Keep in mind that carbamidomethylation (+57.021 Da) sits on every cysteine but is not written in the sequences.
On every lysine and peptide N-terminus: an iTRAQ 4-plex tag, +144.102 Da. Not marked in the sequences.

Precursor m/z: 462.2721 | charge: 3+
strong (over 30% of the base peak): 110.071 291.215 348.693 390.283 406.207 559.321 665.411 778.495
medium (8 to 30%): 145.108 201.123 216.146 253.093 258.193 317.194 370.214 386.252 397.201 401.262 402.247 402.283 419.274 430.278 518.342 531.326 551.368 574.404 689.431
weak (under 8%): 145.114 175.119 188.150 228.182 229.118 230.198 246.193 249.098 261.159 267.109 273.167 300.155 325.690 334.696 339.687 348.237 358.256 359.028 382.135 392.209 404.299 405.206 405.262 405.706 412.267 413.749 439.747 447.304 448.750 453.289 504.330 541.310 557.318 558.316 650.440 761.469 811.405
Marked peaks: y1 +K at 291.215; y2 +V at 390.283; y4 +LA at 574.404; y5 +D at 689.431; y6++ +H at 413.749; b1 +A at 216.146; b2 +T at 317.194; b3 +L at 430.278; b4 +E at 559.321; b5++ +H at 348.693; b6 +D at 811.405; b6++ at 406.207; b3-H2O at 412.267; b4-H2O at 541.310; b5-H2O++ at 339.687; b6-H2O++ at 397.201; a1 at 188.150; a3 at 402.283; a4 at 531.326; DL-CO internal at 201.123; DL internal at 229.118; EH-H2O internal at 249.098; HD internal at 253.093; EH internal at 267.109; DLA internal at 300.155; EHD internal at 382.135; imm(H) at 110.071; tag ion at 145.108
Rank 1: ATLEHDLAVK (almost certain, 99%)
Modifications: only the fixed ones
Precursor mass error: -1.5 ppm
Share of listed intensity explained: 67%
Backbone bonds with an ion: 8 of 9
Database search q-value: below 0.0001
Taxon: Mus musculus
Residues the ladder does not order: L7-A8

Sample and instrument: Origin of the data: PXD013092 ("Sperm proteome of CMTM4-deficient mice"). Species: Mus musculus. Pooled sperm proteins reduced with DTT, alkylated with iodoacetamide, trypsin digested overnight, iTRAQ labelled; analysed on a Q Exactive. Conditions of this sample: material: sperm; itraq mix: Cmtm4 knockout and wild type. Enzyme used for proteolysis: trypsin. Acquisition was done on Q Exactive.